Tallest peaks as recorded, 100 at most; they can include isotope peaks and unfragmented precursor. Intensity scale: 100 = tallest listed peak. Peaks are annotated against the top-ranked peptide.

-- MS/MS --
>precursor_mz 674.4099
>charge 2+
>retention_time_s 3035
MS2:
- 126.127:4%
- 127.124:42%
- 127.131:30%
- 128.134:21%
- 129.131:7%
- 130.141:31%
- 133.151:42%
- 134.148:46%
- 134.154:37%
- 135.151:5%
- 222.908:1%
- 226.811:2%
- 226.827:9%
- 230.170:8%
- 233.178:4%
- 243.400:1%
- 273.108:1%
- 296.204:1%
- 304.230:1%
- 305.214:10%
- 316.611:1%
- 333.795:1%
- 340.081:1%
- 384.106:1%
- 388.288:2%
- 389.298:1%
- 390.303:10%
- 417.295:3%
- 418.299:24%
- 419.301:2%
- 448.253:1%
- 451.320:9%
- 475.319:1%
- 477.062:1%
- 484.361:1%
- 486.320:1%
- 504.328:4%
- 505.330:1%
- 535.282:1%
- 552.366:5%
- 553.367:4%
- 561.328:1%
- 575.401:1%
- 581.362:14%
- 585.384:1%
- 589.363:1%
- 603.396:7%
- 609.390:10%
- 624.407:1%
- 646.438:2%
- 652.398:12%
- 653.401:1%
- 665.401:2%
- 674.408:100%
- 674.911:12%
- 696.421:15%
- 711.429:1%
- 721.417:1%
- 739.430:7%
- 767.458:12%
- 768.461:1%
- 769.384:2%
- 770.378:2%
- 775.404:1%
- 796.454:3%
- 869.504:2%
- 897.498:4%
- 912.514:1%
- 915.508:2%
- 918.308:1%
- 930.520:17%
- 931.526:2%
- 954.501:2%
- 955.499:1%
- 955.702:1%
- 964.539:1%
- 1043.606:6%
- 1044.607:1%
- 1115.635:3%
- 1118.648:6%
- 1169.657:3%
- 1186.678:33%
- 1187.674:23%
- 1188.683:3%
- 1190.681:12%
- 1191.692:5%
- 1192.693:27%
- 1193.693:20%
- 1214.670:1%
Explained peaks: 126.127 = reporter ion; 127.124 = reporter ion; 127.131 = reporter ion; 128.134 = reporter ion; 129.131 = reporter ion; 130.141 = reporter ion; 133.151 = reporter ion; 134.148 = reporter ion; 134.154 = reporter ion; 135.151 = reporter ion; 305.214 = cleaved tag; 390.303 = a_1; 418.299 = b_1; 419.301 = b_1 iso1; 451.320 = y_1; 552.366 = y_2; 553.367 = y_2 iso1; 581.362 = b_2; 609.390 = y_3; 624.407 = a_3; 652.398 = b_3; 653.401 = b_3 iso1; 665.401 = precursor-18(2+); 674.408 = precursor(2+); 674.911 = precursor(2+) iso1; 696.421 = y_4; 721.417 = b_4-18; 739.430 = b_4; 767.458 = y_5; 768.461 = a_5; 796.454 = b_5; 869.504 = a_6; 897.498 = b_6; 912.514 = y_6-18; 930.520 = y_6; 931.526 = y_6 iso1
Potential peptides:
- [TMTpro]-LYASGTK[TMTpro] (confidence 99%)
Modified residues: a TMTpro tag on the N-terminus and a TMTpro tag on K7
Monoisotopic mass: 1346.8055 Da
Error: -0.2 ppm
Share of listed intensity explained: 72%
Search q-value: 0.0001
Neutral mass: 1346.805 Da

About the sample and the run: Digestion protease: trypsin. Recorded on Orbitrap Fusion Lumos.